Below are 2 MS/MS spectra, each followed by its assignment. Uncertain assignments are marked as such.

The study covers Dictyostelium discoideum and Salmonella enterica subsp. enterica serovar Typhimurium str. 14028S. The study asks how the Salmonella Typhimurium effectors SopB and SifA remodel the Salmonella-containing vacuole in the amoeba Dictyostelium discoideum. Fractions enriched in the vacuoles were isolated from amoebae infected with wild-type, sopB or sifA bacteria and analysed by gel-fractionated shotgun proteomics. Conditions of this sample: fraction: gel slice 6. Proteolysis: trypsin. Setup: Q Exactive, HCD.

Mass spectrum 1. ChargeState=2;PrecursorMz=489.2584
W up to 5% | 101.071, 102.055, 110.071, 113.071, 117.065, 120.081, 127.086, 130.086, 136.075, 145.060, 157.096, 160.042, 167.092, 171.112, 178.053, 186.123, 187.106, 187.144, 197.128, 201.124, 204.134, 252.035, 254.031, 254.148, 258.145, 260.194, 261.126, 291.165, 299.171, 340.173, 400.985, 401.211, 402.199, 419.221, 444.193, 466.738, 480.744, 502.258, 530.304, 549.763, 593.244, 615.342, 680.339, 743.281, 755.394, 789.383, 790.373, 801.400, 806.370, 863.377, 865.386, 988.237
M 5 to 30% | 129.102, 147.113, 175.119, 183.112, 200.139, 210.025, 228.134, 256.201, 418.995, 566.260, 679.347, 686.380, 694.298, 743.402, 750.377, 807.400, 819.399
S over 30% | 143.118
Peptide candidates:
- [Carbamidomethyl]-LGALM[Oxidation]QGSK | 80%
Ions assigned:
143.118  a1
807.400  y8
743.402  y8-CH4SO
228.134  b2
129.102  y1-H2O
750.377  y7
686.380  y7-CH4SO
679.347  y6
147.113  y1
200.139  a2
566.260  y5
502.258  y5-CH4SO
615.342  y6-CH4SO
130.086  y1-NH3
291.165  y3
419.221  y4
299.171  b3
171.112  b1
101.071  immonium Q
789.383  y8-H2O
790.373  y8-NH3
340.173  y6++
402.199  y4-NH3
145.060  internal GS
117.065  internal GS-CO
480.744  p-NH3++
401.211  y4-H2O
261.126  internal LM[Oxidation]

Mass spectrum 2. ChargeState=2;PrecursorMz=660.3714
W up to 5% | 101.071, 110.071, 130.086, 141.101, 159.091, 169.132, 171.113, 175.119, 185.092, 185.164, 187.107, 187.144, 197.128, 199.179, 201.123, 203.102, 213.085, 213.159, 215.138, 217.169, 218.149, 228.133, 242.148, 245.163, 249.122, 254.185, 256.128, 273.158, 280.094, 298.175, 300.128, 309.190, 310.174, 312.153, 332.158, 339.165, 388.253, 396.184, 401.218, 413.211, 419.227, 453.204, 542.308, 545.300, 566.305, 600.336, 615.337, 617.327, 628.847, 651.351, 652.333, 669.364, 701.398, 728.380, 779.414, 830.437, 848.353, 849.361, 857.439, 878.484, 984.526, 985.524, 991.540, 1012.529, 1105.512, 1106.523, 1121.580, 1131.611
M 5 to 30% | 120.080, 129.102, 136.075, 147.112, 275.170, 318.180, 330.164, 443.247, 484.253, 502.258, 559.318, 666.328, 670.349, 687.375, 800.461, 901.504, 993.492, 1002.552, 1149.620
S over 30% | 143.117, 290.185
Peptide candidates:
- [Carbamidomethyl]-IFTTIQGNIGAK | 85%
Backbone bonds with an ion: 10 of 11
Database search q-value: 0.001
From protein: Peroxisomal multifunctional enzyme A (mfeA, Q9NKW1)
Ions assigned:
143.117  a1
290.185  a2
1002.552  y10
559.318  y6
318.180  b2
687.375  y7
901.504  y9
120.080  immonium F
800.461  y8
670.349  y7-NH3
1149.620  y11
129.102  y1-H2O
275.170  y3
147.112  y1
502.258  b4-H2O
388.253  y4
419.227  b3
228.133  internal NI
1131.611  y11-H2O
130.086  y1-NH3
401.218  b3-H2O
249.122  internal FT
566.305  y11-H2O++
218.149  y2
101.071  immonium Q
985.524  y10-NH3
171.113  b1
187.144  internal TI-CO
413.211  internal IQGN
185.092  internal TT-H2O
300.128  internal QGN
242.148  internal IQ
201.123  y2-NH3
197.128  internal TI-H2O
203.102  internal TT
215.138  internal TI